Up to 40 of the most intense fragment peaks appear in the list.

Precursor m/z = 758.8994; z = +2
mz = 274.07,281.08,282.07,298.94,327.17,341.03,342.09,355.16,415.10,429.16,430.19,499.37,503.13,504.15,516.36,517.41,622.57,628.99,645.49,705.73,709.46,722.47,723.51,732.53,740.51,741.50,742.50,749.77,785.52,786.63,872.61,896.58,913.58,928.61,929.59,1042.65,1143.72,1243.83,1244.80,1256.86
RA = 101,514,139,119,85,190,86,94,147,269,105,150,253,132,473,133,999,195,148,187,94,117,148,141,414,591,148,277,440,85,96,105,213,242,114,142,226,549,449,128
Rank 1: VC[Propionamide]PFAGILENGAVR
Conf.: 0.40
Observed mass: 1515.784 Da
Fragment ions: 499.37: y5-NH3, 516.36: y5, 517.41: y5 isotope, 622.57: y12^2+, 645.49: y6, 709.46: y13^2+, 741.50: b7-H2O or y7-NH3, 872.61: b8, 928.61: y9, 929.59: y9 isotope, 1243.83: y12, 1244.80: y12 isotope

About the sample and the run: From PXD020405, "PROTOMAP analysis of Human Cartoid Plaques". The biological material was derived from Homo sapiens. Proteins were subjected to digestion with trypsin. Peptides were fragmented with CID. The fragment scans are low resolution (about ±0.5 m/z).